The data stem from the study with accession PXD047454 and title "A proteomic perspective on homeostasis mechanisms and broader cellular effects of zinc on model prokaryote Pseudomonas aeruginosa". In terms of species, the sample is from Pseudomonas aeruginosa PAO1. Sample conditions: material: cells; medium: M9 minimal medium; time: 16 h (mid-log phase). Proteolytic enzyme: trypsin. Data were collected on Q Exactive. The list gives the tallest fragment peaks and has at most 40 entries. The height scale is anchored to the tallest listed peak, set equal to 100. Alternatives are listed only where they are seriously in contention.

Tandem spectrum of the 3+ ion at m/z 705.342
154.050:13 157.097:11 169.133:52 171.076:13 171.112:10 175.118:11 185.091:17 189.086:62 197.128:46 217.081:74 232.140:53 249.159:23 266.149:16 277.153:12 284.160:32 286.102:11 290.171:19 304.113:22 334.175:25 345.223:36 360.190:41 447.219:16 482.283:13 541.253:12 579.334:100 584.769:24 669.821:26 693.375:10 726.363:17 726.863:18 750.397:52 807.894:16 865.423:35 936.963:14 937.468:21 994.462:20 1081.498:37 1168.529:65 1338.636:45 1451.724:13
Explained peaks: {"175.118": "y_1", "232.140": "y_2", "345.223": "y_3", "482.283": "y_4", "579.334": "y_5", "290.171": "y_5++", "693.375": "y_6", "750.397": "y_7", "865.423": "y_8", "994.462": "y_9", "1081.498": "y_10", "541.253": "y_10++", "1168.529": "y_11", "584.769": "y_11++", "1338.636": "y_13", "669.821": "y_13++", "1451.724": "y_14", "726.363": "y_14++", "807.894": "y_15++", "217.081": "b_2", "304.113": "b_3", "286.102": "b_3-H2O", "189.086": "a_2", "157.097": "internal-SP-CO", "169.133": "internal-PV-CO", "171.112": "internal-LG", "185.091": "internal-SP", "197.128": "internal-PV", "249.159": "internal-YL-CO", "266.149": "internal-SPV-H2O", "277.153": "internal-YL", "284.160": "internal-SPV", "334.175": "internal-YLG", "360.190": "internal-PVY", "447.219": "internal-SPVY", "726.863": "y_14++ isotope"}
Possible identities:
1. SESPVYLGLSSEDGNPHLGR: high, 99%
PTMs: none; Calculated mass: 2113.0076 Da; Bond coverage: 16 of 19; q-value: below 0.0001; Protein: Resistance-Nodulation-Cell Division (RND) multidrug efflux membrane fusion protein MexE (mexE, Q9I0Y9); Taxon: Pseudomonas aeruginosa; Neutral mass: 2113.004 Da; Order taken from the database: S1-E2, P4-V5, G8-L9